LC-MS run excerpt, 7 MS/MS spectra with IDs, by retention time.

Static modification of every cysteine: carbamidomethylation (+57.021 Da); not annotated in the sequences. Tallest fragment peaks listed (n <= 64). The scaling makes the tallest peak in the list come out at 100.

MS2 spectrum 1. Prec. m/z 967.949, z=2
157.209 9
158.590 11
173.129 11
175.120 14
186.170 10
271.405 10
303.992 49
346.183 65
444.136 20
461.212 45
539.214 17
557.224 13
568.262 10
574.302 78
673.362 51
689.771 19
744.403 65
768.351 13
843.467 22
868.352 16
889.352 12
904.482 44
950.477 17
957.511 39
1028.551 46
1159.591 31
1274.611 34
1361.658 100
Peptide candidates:
#1 SSGDNLSDMANVAVIDGNR [0.99]
Peaks accounted for:
157.209 9 unknown
158.590 11 unknown
173.129 11 unknown
175.120 14 y1
186.170 10 unknown
271.405 10 unknown
303.992 49 unknown
346.183 65 y3
444.136 20 b5-NH3
461.212 45 y4
539.214 17 unknown
557.224 13 b6-NH3
568.262 10 unknown
574.302 78 y5
673.362 51 y6
689.771 19 unknown
744.403 65 y7
768.351 13 unknown
843.467 22 y8
868.352 16 unknown
889.352 12 b9-H2O
904.482 44 unknown
950.477 17 unknown
957.511 39 y9
1028.551 46 y10
1159.591 31 y11
1274.611 34 y12
1361.658 100 y13

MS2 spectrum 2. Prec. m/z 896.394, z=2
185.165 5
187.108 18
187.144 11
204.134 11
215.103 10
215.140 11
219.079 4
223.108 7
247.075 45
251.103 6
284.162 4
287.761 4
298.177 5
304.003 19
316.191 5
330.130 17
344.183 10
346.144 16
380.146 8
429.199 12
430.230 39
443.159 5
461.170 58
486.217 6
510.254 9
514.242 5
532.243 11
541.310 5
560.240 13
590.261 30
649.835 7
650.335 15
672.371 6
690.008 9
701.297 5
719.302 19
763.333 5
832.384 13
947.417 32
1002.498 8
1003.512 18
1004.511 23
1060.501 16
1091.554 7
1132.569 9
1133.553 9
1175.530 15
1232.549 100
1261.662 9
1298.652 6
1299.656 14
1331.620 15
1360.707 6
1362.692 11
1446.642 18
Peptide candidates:
#1 MDVDVGDIDIECPEGK [0.99]
Peaks accounted for:
185.165 5 unknown
187.108 18 y2-NH3
187.144 11 unknown
204.134 11 y2
215.103 10 internal DV
215.140 11 unknown
219.079 4 a2
223.108 7 unknown
247.075 45 b2
251.103 6 unknown
284.162 4 unknown
287.761 4 unknown
298.177 5 unknown
304.003 19 unknown
316.191 5 unknown
330.130 17 internal DVD
344.183 10 unknown
346.144 16 b3
380.146 8 unknown
429.199 12 internal DVDV
430.230 39 y4
443.159 5 b4-H2O
461.170 58 b4
486.217 6 unknown
510.254 9 unknown
514.242 5 unknown
532.243 11 a5
541.310 5 unknown
560.240 13 b5
590.261 30 y5
649.835 7 unknown
650.335 15 unknown
672.371 6 unknown
690.008 9 unknown
701.297 5 y6-H2O
719.302 19 y6
763.333 5 unknown
832.384 13 y7
947.417 32 y8
1002.498 8 unknown
1003.512 18 unknown
1004.511 23 unknown
1060.501 16 y9
1091.554 7 unknown
1132.569 9 unknown
1133.553 9 unknown
1175.530 15 y10
1232.549 100 y11
1261.662 9 unknown
1298.652 6 unknown
1299.656 14 unknown
1331.620 15 y12
1360.707 6 unknown
1362.692 11 unknown
1446.642 18 y13

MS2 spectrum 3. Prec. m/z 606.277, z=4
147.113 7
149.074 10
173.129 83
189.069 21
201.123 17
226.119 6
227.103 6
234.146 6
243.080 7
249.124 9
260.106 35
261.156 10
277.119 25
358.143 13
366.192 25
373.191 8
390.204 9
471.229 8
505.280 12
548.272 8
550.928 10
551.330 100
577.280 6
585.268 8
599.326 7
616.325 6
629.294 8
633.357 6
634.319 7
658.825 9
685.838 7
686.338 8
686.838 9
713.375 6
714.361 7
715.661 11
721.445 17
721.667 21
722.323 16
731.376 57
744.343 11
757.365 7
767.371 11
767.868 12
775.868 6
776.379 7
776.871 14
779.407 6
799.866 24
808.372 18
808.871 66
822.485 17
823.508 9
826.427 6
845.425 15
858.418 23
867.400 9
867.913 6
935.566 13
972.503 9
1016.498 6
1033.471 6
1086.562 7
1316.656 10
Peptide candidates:
#1 MGAPGSGMAEYLFDKHTLGHSES [0.90]
Peaks accounted for:
147.113 7 unknown
149.074 10 unknown
173.129 83 unknown
189.069 21 b2
201.123 17 unknown
226.119 6 unknown
227.103 6 unknown
234.146 6 unknown
243.080 7 unknown
249.124 9 unknown
260.106 35 b3
261.156 10 unknown
277.119 25 unknown
358.143 13 unknown
366.192 25 unknown
373.191 8 unknown
390.204 9 unknown
471.229 8 unknown
505.280 12 unknown
548.272 8 unknown
550.928 10 unknown
551.330 100 unknown
577.280 6 unknown
585.268 8 unknown
599.326 7 unknown
616.325 6 unknown
629.294 8 y6
633.357 6 unknown
634.319 7 unknown
658.825 9 unknown
685.838 7 y12++
686.338 8 y12++ isotope
686.838 9 y12++ 2nd isotope
713.375 6 unknown
714.361 7 unknown
715.661 11 unknown
721.445 17 unknown
721.667 21 y20+++
722.323 16 unknown
731.376 57 unknown
744.343 11 unknown
757.365 7 unknown
767.371 11 y13++
767.868 12 y13++ isotope
775.868 6 unknown
776.379 7 unknown
776.871 14 unknown
779.407 6 unknown
799.866 24 unknown
808.372 18 unknown
808.871 66 unknown
822.485 17 unknown
823.508 9 unknown
826.427 6 unknown
845.425 15 unknown
858.418 23 unknown
867.400 9 y8
867.913 6 unknown
935.566 13 unknown
972.503 9 unknown
1016.498 6 unknown
1033.471 6 y19++
1086.562 7 unknown
1316.656 10 unknown
Probably mixed in: MQLKPMEINPEMLNK (3+), giving y1 147.11, y2 261.16, b3 373.19, y4 505.28, y6 731.38, y7 845.43, b7 858.42

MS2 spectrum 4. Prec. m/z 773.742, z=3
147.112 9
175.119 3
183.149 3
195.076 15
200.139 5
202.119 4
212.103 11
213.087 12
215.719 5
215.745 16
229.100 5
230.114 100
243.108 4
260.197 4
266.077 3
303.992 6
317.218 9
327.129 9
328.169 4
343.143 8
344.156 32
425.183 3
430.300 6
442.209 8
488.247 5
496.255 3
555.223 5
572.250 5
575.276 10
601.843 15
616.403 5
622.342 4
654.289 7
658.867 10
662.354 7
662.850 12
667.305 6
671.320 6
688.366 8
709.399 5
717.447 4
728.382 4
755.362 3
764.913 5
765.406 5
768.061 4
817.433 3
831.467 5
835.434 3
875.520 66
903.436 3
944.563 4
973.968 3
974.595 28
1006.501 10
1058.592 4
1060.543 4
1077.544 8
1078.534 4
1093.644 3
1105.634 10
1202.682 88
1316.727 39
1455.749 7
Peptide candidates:
#1 AKMDAQQEPNIQLDHLNLLK [0.90]
Peaks accounted for:
147.112 9 y1
175.119 3 unknown
183.149 3 unknown
195.076 15 unknown
200.139 5 b2
202.119 4 unknown
212.103 11 unknown
213.087 12 unknown
215.719 5 unknown
215.745 16 unknown
229.100 5 unknown
230.114 100 unknown
243.108 4 unknown
260.197 4 y2
266.077 3 unknown
303.992 6 unknown
317.218 9 unknown
327.129 9 unknown
328.169 4 unknown
343.143 8 unknown
344.156 32 unknown
425.183 3 unknown
430.300 6 unknown
442.209 8 unknown
488.247 5 unknown
496.255 3 unknown
555.223 5 unknown
572.250 5 unknown
575.276 10 unknown
601.843 15 unknown
616.403 5 unknown
622.342 4 unknown
654.289 7 unknown
658.867 10 unknown
662.354 7 unknown
662.850 12 unknown
667.305 6 unknown
671.320 6 unknown
688.366 8 unknown
709.399 5 unknown
717.447 4 unknown
728.382 4 unknown
755.362 3 unknown
764.913 5 unknown
765.406 5 unknown
768.061 4 precursor-NH3+++
817.433 3 unknown
831.467 5 unknown
835.434 3 unknown
875.520 66 unknown
903.436 3 unknown
944.563 4 unknown
973.968 3 b17++
974.595 28 unknown
1006.501 10 unknown
1058.592 4 unknown
1060.543 4 y18++
1077.544 8 unknown
1078.534 4 b19-NH3++
1093.644 3 y9
1105.634 10 unknown
1202.682 88 unknown
1316.727 39 unknown
1455.749 7 unknown
Probably mixed in: TQNPMVTGTSVLGLK (2+), giving b2 230.11, y3 317.22, b3 344.16, y4 430.30, b5 572.25, y6 616.40, b6 671.32, y7 717.45, y9 875.52, y11 1105.63, y12 1202.68, y13 1316.73

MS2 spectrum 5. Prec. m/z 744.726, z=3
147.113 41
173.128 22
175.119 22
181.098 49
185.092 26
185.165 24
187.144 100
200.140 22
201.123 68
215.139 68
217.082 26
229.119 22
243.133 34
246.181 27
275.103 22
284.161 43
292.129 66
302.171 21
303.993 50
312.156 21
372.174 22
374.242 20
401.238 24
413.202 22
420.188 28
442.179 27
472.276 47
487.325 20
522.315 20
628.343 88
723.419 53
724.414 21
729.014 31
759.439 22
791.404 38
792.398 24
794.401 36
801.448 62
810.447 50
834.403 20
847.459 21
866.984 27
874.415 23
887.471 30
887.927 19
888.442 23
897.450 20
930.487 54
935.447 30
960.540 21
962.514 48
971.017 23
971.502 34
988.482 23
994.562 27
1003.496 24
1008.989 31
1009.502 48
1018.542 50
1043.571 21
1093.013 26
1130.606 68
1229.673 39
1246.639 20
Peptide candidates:
#1 YQQVFSHIVSLEGQEIQVK [0.99]
Peaks accounted for:
147.113 41 y1
173.128 22 unknown
175.119 22 unknown
181.098 49 unknown
185.092 26 unknown
185.165 24 unknown
187.144 100 unknown
200.140 22 unknown
201.123 68 unknown
215.139 68 unknown
217.082 26 unknown
229.119 22 unknown
243.133 34 unknown
246.181 27 y2
275.103 22 b2-NH3
284.161 43 unknown
292.129 66 b2
302.171 21 unknown
303.993 50 unknown
312.156 21 unknown
372.174 22 unknown
374.242 20 y3
401.238 24 unknown
413.202 22 unknown
420.188 28 b3
442.179 27 unknown
472.276 47 unknown
487.325 20 y4
522.315 20 unknown
628.343 88 unknown
723.419 53 unknown
724.414 21 unknown
729.014 31 unknown
759.439 22 unknown
791.404 38 unknown
792.398 24 unknown
794.401 36 unknown
801.448 62 y7
810.447 50 unknown
834.403 20 unknown
847.459 21 unknown
866.984 27 unknown
874.415 23 unknown
887.471 30 unknown
887.927 19 unknown
888.442 23 unknown
897.450 20 unknown
930.487 54 y8
935.447 30 unknown
960.540 21 unknown
962.514 48 y17-NH3++
971.017 23 y17++
971.502 34 unknown
988.482 23 unknown
994.562 27 unknown
1003.496 24 b8
1008.989 31 unknown
1009.502 48 unknown
1018.542 50 unknown
1043.571 21 y9
1093.013 26 unknown
1130.606 68 y10
1229.673 39 y11
1246.639 20 unknown
Probably mixed in: TTVVVIPDTLQATAVPQTLHK (3+), giving b3 302.17, b4 401.24, y6 723.42, y9 994.56

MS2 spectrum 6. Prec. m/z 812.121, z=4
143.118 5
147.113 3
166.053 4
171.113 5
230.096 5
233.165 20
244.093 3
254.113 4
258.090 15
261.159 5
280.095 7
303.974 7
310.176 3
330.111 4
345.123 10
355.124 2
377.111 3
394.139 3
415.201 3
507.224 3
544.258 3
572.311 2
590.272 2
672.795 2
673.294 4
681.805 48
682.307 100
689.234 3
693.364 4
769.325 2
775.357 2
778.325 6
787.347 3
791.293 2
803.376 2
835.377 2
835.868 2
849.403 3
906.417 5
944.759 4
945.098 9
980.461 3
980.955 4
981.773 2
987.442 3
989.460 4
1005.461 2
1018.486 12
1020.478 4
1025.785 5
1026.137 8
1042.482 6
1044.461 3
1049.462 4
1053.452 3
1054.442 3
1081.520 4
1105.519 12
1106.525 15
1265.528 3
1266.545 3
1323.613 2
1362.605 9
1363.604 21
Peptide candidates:
#1 VADQDGDSM[Oxidation]ATREELTAFLHPEEFPHMR [0.90]
Peaks accounted for:
143.118 5 a2
147.113 3 unknown
166.053 4 unknown
171.113 5 b2
230.096 5 unknown
233.165 20 unknown
244.093 3 unknown
254.113 4 unknown
258.090 15 unknown
261.159 5 unknown
280.095 7 unknown
303.974 7 unknown
310.176 3 unknown
330.111 4 unknown
345.123 10 unknown
355.124 2 unknown
377.111 3 unknown
394.139 3 unknown
415.201 3 unknown
507.224 3 unknown
544.258 3 unknown
572.311 2 unknown
590.272 2 y9++
672.795 2 unknown
673.294 4 unknown
681.805 48 unknown
682.307 100 unknown
689.234 3 unknown
693.364 4 unknown
769.325 2 unknown
775.357 2 unknown
778.325 6 unknown
787.347 3 y27++++
791.293 2 unknown
803.376 2 unknown
835.377 2 unknown
835.868 2 unknown
849.403 3 unknown
906.417 5 y23+++
944.759 4 y24+++
945.098 9 y24+++ isotope
980.461 3 unknown
980.955 4 unknown
981.773 2 unknown
987.442 3 y25+++
989.460 4 unknown
1005.461 2 unknown
1018.486 12 unknown
1020.478 4 unknown
1025.785 5 y26+++
1026.137 8 unknown
1042.482 6 y8
1044.461 3 unknown
1049.462 4 y27+++
1053.452 3 unknown
1054.442 3 unknown
1081.520 4 unknown
1105.519 12 unknown
1106.525 15 unknown
1265.528 3 unknown
1266.545 3 unknown
1323.613 2 unknown
1362.605 9 unknown
1363.604 21 unknown

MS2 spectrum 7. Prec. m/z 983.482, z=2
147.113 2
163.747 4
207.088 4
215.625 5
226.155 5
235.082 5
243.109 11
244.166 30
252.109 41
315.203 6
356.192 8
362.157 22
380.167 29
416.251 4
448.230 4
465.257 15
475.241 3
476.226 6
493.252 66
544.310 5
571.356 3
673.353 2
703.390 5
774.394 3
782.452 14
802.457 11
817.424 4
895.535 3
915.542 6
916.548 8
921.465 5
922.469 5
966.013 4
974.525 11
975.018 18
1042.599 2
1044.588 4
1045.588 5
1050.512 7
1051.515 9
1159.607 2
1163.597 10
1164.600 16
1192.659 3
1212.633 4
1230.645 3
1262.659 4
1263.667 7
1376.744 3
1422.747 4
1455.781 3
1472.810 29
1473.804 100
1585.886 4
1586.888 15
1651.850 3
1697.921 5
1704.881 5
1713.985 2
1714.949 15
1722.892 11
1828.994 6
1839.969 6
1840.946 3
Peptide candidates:
#1 EAFASEDSSFLPNPSVLR [0.90]
Peaks accounted for:
147.113 2 unknown
163.747 4 unknown
207.088 4 unknown
215.625 5 unknown
226.155 5 unknown
235.082 5 unknown
243.109 11 unknown
244.166 30 unknown
252.109 41 unknown
315.203 6 unknown
356.192 8 unknown
362.157 22 unknown
380.167 29 unknown
416.251 4 unknown
448.230 4 unknown
465.257 15 unknown
475.241 3 unknown
476.226 6 unknown
493.252 66 unknown
544.310 5 unknown
571.356 3 y5
673.353 2 unknown
703.390 5 unknown
774.394 3 y14++
782.452 14 y7
802.457 11 unknown
817.424 4 unknown
895.535 3 y8
915.542 6 unknown
916.548 8 unknown
921.465 5 unknown
922.469 5 unknown
966.013 4 unknown
974.525 11 unknown
975.018 18 unknown
1042.599 2 y9
1044.588 4 unknown
1045.588 5 unknown
1050.512 7 unknown
1051.515 9 unknown
1159.607 2 unknown
1163.597 10 unknown
1164.600 16 unknown
1192.659 3 unknown
1212.633 4 unknown
1230.645 3 unknown
1262.659 4 unknown
1263.667 7 unknown
1376.744 3 unknown
1422.747 4 unknown
1455.781 3 unknown
1472.810 29 unknown
1473.804 100 unknown
1585.886 4 unknown
1586.888 15 unknown
1651.850 3 unknown
1697.921 5 unknown
1704.881 5 unknown
1713.985 2 unknown
1714.949 15 unknown
1722.892 11 unknown
1828.994 6 unknown
1839.969 6 unknown
1840.946 3 unknown

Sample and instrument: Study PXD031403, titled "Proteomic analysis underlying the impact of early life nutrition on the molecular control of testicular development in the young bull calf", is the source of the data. Organism of origin: Bos taurus. Digestion: trypsin. The fragmentation method was HCD, and the measurements were made on Q Exactive.